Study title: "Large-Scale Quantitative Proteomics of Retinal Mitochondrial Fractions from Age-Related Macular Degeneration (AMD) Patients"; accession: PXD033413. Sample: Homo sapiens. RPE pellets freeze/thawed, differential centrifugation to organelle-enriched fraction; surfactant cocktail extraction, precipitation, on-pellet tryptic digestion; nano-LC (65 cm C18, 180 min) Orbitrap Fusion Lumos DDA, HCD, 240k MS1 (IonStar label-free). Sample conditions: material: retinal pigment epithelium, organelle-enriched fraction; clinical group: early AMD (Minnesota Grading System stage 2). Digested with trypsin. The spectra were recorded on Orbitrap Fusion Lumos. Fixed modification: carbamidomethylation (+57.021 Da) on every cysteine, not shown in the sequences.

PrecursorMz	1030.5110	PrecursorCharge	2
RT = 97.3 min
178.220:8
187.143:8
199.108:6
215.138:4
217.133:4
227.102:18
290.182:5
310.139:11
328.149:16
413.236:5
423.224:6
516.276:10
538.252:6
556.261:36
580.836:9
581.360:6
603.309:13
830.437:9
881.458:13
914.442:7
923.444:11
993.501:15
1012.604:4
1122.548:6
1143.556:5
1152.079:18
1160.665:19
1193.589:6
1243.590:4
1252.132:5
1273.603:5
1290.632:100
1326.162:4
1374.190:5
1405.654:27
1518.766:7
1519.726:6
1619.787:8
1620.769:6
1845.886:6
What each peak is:
- 290.182: y(2) +TR(me)
- 516.276: y(4) +PE
- 603.309: y(5) +S
- 830.437: y(7) +NI
- 993.501: y(8) +Y
- 1122.548: y(9) +E
- 1193.589: y(10) +A
- 1290.632: y(11) +P
- 1405.654: y(12) +D
- 1619.787: y(14) +TL
- 1845.886: y(16) +PE
- 923.444: y(16)++
- 215.138: b(2) +TL
- 1273.603: y(11)-NH3
- 914.442: y(16)-H2O++
- 423.224: b(4)-H2O
- 187.143: a(2)
- 199.108: int(PE-CO)
- 227.102: int(PE)
- 310.139: int(PET-H2O)
- 328.149: int(PET)
- 556.261: int(PETLD)
Best match: TLPETLDPAEYNISPETR(me)
Chance of being right: 75%
Alternative assignments: TLPETLDPAEYNISPE(me)TR (confidence 15%)
Too few site-determining ions to place the modification firmly.
Source protein: NADH dehydrogenase [ubiquinone] 1 beta subcomplex subunit 4 (NDUFB4, O95168) | Residues: 13-30